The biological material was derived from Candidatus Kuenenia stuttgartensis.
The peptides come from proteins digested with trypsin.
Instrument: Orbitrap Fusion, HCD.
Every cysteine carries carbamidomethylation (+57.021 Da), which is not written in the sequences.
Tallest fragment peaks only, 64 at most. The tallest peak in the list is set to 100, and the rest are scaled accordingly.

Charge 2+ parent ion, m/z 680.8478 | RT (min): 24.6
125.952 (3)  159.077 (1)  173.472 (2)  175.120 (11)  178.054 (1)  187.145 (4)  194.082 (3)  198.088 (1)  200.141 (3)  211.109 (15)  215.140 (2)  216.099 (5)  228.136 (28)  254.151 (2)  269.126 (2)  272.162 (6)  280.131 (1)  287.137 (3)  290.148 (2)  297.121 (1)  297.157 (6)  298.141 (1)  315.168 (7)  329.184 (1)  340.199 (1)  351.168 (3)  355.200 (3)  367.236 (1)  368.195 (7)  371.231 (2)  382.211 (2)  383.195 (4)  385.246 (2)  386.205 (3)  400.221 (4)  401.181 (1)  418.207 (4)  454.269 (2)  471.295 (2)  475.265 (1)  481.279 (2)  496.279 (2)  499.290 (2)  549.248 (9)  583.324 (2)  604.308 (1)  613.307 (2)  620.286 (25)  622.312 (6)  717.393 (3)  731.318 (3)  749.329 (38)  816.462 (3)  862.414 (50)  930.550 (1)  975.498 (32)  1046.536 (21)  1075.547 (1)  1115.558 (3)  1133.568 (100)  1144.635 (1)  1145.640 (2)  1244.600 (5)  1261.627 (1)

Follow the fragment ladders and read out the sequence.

For the precursor at m/z 680.8478 in charge state 2+, the neutral mass is 1359.681 Da.

y ions read from the C-terminal end; the starting point is water plus a proton (19.018):
y1 175.120: +156.102 = R
y2 290.148: +115.028 = D
y3 418.207: +128.059 = Q
y4 549.248: +131.041 = M
y5 620.286: +71.038 = A
y6 749.329: +129.043 = E
y7 862.414: +113.085 = L/I
y8 975.498: +113.084 = L/I
y9 1046.536: +71.038 = A
y10 1133.568: +87.032 = S
y11 1261.627: +128.059 = Q
Between the last y ion and the whole peptide (MH+): 99.06 = V

b ladder, read from the N-terminal end, beginning with a proton (1.007):
b2 228.136: +227.129 = maybe A + R, or L/I + N, or Q + V; order not shown
b3 315.168: +87.032 = S
b4 386.205: +71.037 = A
b5 499.290: +113.085 = L/I

The matched peptide reads VQSALLEAMQDR and has a calculated mass of 1359.682 Da. Telling L from I takes more than these masses.

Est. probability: 0.99
Peak assignments: internal SA at 159.077 | y1 at 175.120 | internal QS-H2O at 198.088 | a2 at 200.141 | b2-NH3 at 211.109 | internal QS at 216.099 | b2 at 228.136 | internal SAL-H2O at 254.151 | internal QSA-H2O at 269.126 | internal SAL at 272.162 | internal QSA at 287.137 | y2 at 290.148 | b3-H2O at 297.157 | b3-NH3 at 298.141 | b3 at 315.168 | b4-H2O at 368.195 | internal SALL at 385.246 | b4 at 386.205 | internal QSAL at 400.221 | y3-NH3 at 401.181 | y3 at 418.207 | a5 at 471.295 | b5-H2O at 481.279 | b5 at 499.290 | y4 at 549.248 | y5 at 620.286 | y11-H2O^2+ at 622.312 | y6-H2O at 731.318 | y6 at 749.329 | y7 at 862.414 | y8 at 975.498 | y9 at 1046.536 | y10-H2O at 1115.558 | y10 at 1133.568 | y11-NH3 at 1244.600 | y11 at 1261.627